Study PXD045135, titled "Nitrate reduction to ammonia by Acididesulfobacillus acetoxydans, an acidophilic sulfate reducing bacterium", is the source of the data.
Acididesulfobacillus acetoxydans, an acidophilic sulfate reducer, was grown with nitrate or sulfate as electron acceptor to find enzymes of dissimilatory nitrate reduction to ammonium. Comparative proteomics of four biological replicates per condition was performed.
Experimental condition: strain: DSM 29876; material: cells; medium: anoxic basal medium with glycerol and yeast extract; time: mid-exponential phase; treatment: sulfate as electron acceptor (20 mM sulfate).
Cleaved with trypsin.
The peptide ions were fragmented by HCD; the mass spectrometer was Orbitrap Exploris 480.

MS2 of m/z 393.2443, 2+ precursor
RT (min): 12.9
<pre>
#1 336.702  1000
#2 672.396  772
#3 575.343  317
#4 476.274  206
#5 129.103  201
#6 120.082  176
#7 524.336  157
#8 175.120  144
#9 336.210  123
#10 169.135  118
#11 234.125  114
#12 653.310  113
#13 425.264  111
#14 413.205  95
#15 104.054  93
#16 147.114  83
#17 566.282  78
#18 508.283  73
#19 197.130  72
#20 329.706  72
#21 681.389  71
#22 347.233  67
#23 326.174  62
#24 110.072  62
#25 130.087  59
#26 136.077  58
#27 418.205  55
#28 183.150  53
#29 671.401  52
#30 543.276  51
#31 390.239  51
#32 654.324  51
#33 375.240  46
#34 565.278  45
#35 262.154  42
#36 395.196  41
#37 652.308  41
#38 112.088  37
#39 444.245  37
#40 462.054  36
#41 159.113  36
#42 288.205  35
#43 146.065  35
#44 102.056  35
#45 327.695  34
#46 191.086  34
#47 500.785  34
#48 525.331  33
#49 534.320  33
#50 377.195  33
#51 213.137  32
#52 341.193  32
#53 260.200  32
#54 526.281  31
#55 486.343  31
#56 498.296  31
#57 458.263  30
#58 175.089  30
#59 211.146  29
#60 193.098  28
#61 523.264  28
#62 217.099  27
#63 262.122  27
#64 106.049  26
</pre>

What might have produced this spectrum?
IPVESLK
Reliability: 0.99

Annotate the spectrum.
102.06: imm(E); 129.10: y1-H2O; 130.09: y1-NH3; 147.11: y1; 169.14: int. PV-CO; 183.15: a2; 197.13: int. PV; 211.15: b2; 260.20: y2; 326.17: int. PVE; 327.70: y6-H2O++; 336.70: y6++; 347.23: y3; 413.21: int. PVES; 458.26: y4-H2O; 476.27: y4; 508.28: b5-H2O; 575.34: y5; 672.40: y6

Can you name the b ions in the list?
b2.